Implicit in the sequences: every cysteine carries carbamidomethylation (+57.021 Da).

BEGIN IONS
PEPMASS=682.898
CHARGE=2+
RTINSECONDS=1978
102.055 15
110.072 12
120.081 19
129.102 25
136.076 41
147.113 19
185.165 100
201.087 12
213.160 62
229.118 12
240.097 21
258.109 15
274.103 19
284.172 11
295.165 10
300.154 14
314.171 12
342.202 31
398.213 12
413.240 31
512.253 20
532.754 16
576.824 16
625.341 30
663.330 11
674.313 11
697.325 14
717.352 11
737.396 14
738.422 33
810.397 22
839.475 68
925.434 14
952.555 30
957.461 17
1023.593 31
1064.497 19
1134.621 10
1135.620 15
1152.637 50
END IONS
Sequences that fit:
  IVEALTLLNNHK (very high)
Mods: none | Elemental formula: C61H105N17O18 | Calculated mass: 1363.7823 Da | Intensity explained: 71% | Backbone bonds with an ion: 10 of 11 | From protein: NADH dehydrogenase [ubiquinone] 1 alpha subcomplex assembly factor 4 (NDUFAF4, Q9P032) | Position in protein: 116-127 | Taxon: Homo sapiens | Precursor neutral mass: 1363.781 Da
Labelled peaks:
| m/z | ion |
|---|---|
| 102.055 | E immonium |
| 110.072 | H immonium |
| 129.102 | y1-H2O |
| 147.113 | y1 |
| 185.165 | a2 |
| 201.087 | internal EA |
| 213.160 | b2 |
| 229.118 | internal VE |
| 284.172 | y2 |
| 300.154 | internal VEA |
| 314.171 | internal EAL |
| 342.202 | b3 |
| 398.213 | y3 |
| 413.240 | b4 |
| 512.253 | y4 |
| 576.824 | y10++ |
| 625.341 | y5 |
| 738.422 | y6 |
| 839.475 | y7 |
| 952.555 | y8 |
| 1023.593 | y9 |
| 1134.621 | y10-H2O |
| 1135.620 | y10-NH3 |
| 1152.637 | y10 |

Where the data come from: Biological source: Homo sapiens. The sample: run type: fraction series; strain: Hep3B; material: cells; health: hepatocellular carcinoma; method: Q Exactive, data-dependent LC-MS/MS; fraction: fraction 18. Fragmentation by HCD.